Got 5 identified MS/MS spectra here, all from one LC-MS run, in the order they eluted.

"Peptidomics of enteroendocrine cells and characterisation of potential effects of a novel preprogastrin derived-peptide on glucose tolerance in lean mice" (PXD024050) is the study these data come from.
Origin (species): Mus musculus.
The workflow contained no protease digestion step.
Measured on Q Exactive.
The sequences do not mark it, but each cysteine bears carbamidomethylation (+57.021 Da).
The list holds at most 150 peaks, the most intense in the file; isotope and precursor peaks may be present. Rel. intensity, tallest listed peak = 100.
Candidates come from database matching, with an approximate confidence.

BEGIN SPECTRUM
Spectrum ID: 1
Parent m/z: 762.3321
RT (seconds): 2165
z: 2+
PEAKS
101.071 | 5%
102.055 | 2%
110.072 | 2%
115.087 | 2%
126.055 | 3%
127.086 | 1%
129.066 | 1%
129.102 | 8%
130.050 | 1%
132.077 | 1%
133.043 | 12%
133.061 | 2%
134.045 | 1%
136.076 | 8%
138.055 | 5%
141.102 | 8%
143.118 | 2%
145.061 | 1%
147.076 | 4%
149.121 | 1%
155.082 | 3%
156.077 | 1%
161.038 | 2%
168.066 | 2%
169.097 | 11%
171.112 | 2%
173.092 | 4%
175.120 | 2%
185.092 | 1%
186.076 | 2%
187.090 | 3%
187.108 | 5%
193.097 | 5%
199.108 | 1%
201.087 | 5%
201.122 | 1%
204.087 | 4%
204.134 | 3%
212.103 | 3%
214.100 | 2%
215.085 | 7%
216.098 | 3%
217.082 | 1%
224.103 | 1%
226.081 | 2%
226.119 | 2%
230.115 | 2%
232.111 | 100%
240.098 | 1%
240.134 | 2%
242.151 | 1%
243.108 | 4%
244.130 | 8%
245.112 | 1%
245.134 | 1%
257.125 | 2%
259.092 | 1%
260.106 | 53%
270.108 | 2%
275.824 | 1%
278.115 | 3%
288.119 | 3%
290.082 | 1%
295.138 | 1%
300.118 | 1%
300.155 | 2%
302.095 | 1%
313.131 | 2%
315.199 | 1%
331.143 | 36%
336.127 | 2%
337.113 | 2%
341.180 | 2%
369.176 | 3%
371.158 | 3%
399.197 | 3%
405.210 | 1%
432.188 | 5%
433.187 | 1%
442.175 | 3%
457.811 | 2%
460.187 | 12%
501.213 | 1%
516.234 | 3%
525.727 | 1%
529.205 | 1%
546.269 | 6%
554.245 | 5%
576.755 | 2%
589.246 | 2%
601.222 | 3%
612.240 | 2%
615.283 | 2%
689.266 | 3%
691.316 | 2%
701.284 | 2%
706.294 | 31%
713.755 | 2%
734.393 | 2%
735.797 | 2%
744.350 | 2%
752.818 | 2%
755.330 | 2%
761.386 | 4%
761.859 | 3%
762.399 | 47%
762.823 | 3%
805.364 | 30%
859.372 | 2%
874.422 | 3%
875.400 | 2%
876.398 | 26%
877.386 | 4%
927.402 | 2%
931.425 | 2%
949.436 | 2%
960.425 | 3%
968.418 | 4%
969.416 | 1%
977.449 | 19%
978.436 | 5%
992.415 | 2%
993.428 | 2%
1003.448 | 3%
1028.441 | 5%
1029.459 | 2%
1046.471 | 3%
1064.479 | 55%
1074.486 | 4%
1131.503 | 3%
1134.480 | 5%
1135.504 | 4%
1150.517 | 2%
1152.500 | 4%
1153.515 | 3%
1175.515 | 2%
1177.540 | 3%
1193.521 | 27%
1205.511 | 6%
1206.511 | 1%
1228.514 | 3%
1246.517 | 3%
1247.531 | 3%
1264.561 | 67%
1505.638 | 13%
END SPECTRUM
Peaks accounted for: y5 = 546.269; y6 = 706.294; y7 = 805.364; y8 = 876.398; y9 = 977.449; y10 = 1064.479; y11 = 1193.521; y12 = 1264.561; b2 = 260.106; b3 = 331.143; b4 = 460.187; y3-NH3 = 302.095; y6-NH3 = 689.266; y8-NH3 = 859.372; y9-NH3 = 960.425; y10-H2O = 1046.471; y11-H2O = 1175.515; b3-H2O = 313.131; b4-H2O = 442.175; b5-H2O = 529.205; a1 = 133.043; a2 = 232.111; a4 = 432.188; internal VA-CO = 143.118; internal TA-H2O = 155.082; internal VA = 171.112; internal TA = 173.092; internal AE = 201.087; internal ES = 217.082; internal AQG = 257.125; internal AES-H2O = 270.108; internal AES = 288.119; internal VAE = 300.155; internal CRAQ = 516.234; Q immonium = 101.071; E immonium = 102.055; a1 13C = 134.045
Possible peptides: {"CVAESTAVCRAQGD": "99%"}

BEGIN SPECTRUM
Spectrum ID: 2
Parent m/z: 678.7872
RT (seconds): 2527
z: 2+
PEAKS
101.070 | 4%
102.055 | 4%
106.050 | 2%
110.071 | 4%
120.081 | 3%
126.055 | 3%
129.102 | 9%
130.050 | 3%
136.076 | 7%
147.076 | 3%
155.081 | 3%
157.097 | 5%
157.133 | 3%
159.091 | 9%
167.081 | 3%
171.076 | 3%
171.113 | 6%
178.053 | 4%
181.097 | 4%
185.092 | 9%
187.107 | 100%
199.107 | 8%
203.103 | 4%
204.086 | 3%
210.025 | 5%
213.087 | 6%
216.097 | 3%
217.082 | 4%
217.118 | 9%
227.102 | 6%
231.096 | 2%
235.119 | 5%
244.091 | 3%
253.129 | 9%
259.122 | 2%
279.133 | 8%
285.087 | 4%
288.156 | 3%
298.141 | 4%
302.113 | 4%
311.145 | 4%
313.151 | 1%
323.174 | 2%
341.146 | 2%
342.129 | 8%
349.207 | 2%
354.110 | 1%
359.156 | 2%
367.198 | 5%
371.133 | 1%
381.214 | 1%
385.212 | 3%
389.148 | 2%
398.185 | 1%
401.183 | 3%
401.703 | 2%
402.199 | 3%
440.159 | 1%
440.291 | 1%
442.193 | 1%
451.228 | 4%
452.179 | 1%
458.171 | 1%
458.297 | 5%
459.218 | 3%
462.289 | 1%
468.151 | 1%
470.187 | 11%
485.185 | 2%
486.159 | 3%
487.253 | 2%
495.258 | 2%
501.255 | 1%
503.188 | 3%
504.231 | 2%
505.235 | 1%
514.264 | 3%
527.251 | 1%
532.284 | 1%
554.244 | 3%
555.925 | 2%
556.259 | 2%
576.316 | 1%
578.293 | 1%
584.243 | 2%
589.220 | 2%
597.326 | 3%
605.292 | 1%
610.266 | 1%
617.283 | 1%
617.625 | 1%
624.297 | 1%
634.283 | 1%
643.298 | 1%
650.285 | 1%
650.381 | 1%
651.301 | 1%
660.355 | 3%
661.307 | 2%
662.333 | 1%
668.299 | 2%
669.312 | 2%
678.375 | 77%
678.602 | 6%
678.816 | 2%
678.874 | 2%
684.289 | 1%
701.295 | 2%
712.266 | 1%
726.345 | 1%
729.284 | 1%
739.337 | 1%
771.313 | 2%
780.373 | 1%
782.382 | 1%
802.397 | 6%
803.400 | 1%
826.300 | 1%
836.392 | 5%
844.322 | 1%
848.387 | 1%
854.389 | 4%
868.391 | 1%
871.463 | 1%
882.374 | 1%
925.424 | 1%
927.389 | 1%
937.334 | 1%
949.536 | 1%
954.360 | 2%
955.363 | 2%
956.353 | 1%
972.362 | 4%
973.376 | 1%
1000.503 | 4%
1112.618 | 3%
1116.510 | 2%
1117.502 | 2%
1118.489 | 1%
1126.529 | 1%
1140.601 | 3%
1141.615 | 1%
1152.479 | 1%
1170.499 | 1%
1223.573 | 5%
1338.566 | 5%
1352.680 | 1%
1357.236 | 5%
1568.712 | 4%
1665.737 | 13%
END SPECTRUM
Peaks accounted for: y2 = 187.107; y3 = 288.156; y4 = 385.212; y8 = 854.389; y11 = 1170.499; b2 = 302.113; b3 = 389.148; b4 = 503.188; b6 = 729.284; b7 = 844.322; b8 = 972.362; y4-H2O = 367.198; y5-H2O = 495.258; y7-H2O = 739.337; y8-H2O = 836.392; b3-H2O = 371.133; b4-H2O = 485.185; b4-NH3 = 486.159; b6-NH3 = 712.266; b7-H2O = 826.300; b8-H2O = 954.360; b10-H2O = 1152.479; internal NPE = 341.146; internal PED = 342.129; internal DQPT = 442.193; internal PEDQ = 470.187; Q immonium = 101.070; E immonium = 102.055; W immonium = 159.091; b8-H2O 13C = 955.363
Possible peptides: {"WDSNPEDQPTPA": "99%"}

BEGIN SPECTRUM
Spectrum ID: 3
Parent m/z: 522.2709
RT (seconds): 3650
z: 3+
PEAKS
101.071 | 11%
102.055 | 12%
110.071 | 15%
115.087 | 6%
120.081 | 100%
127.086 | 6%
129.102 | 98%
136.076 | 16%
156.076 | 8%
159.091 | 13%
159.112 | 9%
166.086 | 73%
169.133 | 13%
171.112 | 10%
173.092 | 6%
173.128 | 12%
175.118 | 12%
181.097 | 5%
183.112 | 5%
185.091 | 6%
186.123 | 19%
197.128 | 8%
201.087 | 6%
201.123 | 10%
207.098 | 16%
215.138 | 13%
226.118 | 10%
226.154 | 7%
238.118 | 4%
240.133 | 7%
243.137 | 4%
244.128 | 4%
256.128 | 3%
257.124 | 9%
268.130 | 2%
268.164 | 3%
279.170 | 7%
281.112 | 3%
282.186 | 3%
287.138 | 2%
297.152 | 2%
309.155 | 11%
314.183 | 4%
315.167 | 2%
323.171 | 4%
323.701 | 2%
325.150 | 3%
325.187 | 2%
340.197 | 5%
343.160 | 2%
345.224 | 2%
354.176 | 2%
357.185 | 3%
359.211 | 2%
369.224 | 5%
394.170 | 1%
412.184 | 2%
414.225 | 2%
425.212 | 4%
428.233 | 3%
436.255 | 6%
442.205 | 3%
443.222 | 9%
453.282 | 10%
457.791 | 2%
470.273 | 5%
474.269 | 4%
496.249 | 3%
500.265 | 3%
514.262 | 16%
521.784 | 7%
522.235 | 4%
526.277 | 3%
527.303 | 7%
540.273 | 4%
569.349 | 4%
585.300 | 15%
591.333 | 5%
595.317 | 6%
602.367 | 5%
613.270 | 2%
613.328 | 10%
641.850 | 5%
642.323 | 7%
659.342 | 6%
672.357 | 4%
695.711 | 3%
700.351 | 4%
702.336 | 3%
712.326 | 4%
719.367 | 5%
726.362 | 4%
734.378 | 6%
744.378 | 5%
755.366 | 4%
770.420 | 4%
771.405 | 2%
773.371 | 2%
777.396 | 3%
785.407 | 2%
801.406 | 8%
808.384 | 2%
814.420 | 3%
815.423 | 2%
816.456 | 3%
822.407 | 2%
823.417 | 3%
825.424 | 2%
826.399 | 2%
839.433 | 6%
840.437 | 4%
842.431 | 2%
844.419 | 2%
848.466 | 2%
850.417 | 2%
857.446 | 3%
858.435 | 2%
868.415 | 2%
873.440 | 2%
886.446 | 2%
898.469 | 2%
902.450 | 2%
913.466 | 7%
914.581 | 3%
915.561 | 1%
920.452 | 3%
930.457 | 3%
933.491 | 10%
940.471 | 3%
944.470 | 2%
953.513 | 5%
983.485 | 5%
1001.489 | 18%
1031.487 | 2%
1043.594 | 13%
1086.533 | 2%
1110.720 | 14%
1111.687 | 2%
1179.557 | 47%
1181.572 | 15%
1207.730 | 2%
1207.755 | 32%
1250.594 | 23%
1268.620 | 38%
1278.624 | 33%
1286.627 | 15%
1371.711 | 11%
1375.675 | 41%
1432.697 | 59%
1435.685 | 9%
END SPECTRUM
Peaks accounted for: y1 = 166.086; y2 = 279.170; y11 2+ = 526.277; b4 = 314.183; b5 = 443.222; b6 = 514.262; b7 = 585.300; b8 = 642.323; b9 = 770.420; b10 = 857.446; b11 = 944.470; b12 = 1001.489; b15 = 1286.627; b16 2+ = 700.351; b4-NH3 = 297.152; b5-H2O = 425.212; b6-H2O = 496.249; b10-H2O = 839.433; b12-H2O = 983.485; b14-H2O = 1181.572; b15-H2O = 1268.620; a2 = 101.071; internal GPT-H2O = 238.118; internal GPT = 256.128; internal GKE = 315.167; internal SGPT = 343.160; E immonium = 102.055; F immonium = 120.081; b10-H2O 13C = 840.437
Possible peptides: {"GAGKEAAGKSSGPTSLF": "99%"}

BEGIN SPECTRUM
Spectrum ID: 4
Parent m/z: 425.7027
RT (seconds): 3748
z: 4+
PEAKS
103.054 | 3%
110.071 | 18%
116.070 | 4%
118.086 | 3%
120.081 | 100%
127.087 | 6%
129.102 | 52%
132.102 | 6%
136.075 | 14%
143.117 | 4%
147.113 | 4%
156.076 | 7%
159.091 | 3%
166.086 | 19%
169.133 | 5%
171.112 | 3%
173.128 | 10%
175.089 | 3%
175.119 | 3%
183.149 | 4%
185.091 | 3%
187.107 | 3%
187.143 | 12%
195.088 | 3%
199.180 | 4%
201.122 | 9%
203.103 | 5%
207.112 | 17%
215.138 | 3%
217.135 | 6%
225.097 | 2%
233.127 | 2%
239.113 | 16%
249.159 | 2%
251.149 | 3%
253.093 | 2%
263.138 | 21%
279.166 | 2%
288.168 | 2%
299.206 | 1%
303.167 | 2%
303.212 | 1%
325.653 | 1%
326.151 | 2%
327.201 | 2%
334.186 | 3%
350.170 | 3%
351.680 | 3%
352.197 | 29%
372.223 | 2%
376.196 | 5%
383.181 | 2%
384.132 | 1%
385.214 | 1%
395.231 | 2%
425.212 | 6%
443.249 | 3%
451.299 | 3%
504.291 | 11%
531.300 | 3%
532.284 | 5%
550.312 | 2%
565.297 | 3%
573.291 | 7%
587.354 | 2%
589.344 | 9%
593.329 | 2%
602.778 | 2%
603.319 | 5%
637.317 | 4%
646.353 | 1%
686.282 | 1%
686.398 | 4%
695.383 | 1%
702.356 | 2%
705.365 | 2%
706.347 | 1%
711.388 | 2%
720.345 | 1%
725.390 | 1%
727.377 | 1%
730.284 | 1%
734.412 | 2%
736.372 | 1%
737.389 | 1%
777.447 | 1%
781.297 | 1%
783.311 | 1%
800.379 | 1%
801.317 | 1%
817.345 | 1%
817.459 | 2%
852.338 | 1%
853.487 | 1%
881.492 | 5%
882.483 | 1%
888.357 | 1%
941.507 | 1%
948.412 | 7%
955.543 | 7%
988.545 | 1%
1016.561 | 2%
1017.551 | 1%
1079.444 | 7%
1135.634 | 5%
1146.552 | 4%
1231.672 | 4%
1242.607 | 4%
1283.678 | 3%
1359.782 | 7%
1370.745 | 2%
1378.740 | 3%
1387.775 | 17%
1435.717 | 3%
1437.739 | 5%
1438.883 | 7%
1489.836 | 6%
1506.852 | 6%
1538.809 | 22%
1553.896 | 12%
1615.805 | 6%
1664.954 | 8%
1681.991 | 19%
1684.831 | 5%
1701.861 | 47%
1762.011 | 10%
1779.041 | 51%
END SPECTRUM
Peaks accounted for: y1 = 166.086; y2 = 263.138; y3 = 350.170; y5 = 565.297; y6 = 702.356; y6 2+ = 351.680; b2 = 239.113; b3 = 352.197; b3-H2O = 334.186; b5-H2O = 532.284; b6-H2O = 603.319; internal SKS = 303.167; internal MDH = 384.132; H immonium = 110.071; F immonium = 120.081
Possible peptides: {"THLPTAMMDHSKSPF": "99%"}

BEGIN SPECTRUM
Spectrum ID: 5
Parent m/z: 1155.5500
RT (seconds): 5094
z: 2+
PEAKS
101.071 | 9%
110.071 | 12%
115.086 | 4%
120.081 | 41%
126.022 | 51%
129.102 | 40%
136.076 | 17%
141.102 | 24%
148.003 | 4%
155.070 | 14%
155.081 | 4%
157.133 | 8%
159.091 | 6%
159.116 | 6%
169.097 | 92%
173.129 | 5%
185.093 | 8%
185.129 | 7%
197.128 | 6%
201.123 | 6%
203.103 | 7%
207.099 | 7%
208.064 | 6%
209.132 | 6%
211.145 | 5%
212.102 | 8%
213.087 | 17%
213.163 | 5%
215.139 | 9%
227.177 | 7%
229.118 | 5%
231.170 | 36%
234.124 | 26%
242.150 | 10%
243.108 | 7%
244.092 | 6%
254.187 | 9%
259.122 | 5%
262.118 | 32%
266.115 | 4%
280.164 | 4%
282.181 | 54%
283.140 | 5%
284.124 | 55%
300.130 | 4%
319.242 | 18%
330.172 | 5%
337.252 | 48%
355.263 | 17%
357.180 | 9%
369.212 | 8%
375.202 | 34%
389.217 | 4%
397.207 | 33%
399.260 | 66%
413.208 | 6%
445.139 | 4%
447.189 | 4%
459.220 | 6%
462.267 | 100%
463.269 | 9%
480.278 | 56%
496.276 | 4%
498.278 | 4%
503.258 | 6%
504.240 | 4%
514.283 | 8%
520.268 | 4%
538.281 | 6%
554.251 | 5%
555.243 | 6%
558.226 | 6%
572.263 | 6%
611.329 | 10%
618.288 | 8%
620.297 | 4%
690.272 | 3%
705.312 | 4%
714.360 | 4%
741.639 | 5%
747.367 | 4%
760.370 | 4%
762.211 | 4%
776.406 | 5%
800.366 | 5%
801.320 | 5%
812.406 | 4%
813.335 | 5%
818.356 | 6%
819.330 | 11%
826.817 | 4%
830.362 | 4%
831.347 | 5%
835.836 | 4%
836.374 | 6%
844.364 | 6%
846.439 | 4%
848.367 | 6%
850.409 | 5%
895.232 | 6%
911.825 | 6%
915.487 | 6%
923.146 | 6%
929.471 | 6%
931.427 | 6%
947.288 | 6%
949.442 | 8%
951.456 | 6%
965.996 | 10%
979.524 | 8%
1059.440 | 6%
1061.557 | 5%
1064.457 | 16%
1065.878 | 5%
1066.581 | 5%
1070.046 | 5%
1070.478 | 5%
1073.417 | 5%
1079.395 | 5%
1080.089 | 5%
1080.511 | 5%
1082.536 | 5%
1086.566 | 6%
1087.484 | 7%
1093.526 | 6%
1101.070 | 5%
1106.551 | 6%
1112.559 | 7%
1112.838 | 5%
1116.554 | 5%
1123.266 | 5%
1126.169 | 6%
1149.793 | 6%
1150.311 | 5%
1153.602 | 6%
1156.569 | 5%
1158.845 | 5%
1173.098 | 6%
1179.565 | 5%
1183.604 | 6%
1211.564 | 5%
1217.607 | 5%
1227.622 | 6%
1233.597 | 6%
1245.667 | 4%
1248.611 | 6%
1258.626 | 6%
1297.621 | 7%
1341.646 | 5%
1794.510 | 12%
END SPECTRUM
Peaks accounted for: y2 = 231.170; y4 = 399.260; y5 = 514.283; b2 = 262.118; b3 = 375.202; b4 = 503.258; b5 = 618.288; b6 = 705.312; b8 = 949.442; b9 = 1064.457; y5-H2O = 496.276; y10-NH3 = 1082.536; b7-H2O = 818.356; b7-NH3 = 819.330; b8-H2O = 931.427; a2 = 234.124; internal PAI = 282.181; internal DPA = 284.124; internal FIQ = 389.217; internal LDPA = 397.207; internal DSML = 447.189; Q immonium = 101.071; F immonium = 120.081
Possible peptides: {"NFIQDSMLDFENQTLDPAIV": "99%"}